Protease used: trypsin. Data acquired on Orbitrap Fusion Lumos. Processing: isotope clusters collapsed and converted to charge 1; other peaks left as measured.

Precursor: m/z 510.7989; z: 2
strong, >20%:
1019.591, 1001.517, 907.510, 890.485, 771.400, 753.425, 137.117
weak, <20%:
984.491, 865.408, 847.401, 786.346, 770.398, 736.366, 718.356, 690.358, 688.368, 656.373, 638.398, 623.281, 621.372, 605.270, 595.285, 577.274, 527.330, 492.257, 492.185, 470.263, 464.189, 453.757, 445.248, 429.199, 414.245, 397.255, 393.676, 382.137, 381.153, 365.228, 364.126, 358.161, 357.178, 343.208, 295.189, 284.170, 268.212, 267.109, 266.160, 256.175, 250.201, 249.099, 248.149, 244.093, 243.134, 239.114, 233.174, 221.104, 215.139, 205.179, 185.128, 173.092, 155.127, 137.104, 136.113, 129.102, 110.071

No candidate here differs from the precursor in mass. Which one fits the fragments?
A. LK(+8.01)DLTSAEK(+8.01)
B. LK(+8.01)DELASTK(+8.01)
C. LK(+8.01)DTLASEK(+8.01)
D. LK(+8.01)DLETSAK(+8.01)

Answer: B

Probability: 0.99
Fragment matches:
y1-H2O+	137.117
y1+	155.127
b2-NH3+	233.174
b2+	250.201
y2+	256.175
y3+	343.208
int. DEL	358.161
b3+	365.228
y4+	414.245
int. DELA	429.199
y8-H2O++	445.248
y5+	527.330
y6+	656.373
y7+	771.400
y8-NH3+	890.485
y8+	907.510